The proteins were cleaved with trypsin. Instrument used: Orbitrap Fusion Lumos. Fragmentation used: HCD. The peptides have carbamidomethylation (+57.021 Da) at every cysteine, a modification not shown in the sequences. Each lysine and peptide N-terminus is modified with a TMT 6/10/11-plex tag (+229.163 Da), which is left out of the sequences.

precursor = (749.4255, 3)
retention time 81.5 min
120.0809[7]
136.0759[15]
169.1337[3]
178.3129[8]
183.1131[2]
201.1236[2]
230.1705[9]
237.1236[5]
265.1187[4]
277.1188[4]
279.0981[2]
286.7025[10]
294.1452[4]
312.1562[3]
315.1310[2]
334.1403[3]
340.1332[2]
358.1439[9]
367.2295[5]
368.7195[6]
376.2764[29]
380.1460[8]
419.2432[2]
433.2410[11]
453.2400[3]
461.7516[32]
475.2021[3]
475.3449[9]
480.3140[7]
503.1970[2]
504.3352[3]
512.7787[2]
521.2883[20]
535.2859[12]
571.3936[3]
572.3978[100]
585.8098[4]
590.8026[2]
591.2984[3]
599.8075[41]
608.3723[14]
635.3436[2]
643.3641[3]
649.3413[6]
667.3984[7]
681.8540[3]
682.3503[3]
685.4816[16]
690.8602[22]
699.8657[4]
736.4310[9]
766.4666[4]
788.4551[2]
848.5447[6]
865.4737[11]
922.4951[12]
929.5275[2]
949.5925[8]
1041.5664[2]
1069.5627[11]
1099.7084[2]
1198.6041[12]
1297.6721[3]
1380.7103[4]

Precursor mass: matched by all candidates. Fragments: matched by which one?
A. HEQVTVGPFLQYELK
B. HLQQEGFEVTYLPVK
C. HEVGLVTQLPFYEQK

Option B: HLQQEGFEVTYLPVK. The counts of b and y ions that match are 2 for A, 23 for B and 3 for C.

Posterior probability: 0.99
Fragment annotation: 376.2764 y1, 475.3449 y2, 572.3978 y3, 286.7025 y3^2, 685.4816 y4, 848.5447 y5, 949.5925 y6, 367.2295 b1, 480.3140 b2, 608.3723 b3, 736.4310 b4, 368.7195 b4^2, 865.4737 b5, 433.2410 b5^2, 922.4951 b6, 461.7516 b6^2, 1069.5627 b7, 535.2859 b7^2, 1198.6041 b8, 599.8075 b8^2, 1297.6721 b9, 649.3413 b9^2, 699.8657 b10^2, 453.2400 b6-17^2, 590.8026 b8-18^2, 591.2984 b8-17^2, 1380.7103 b10-18, 690.8602 b10-18^2, 1041.5664 a7, 183.1131 int. VT-18, 201.1236 int. VT, 237.1236 int. TY-28, 265.1187 int. TY, 277.1188 int. FE, 315.1310 int. QEG, 334.1403 int. EGF, 120.0809 Imm-F, 136.0759 Imm-Y, 230.1705 cleaved tag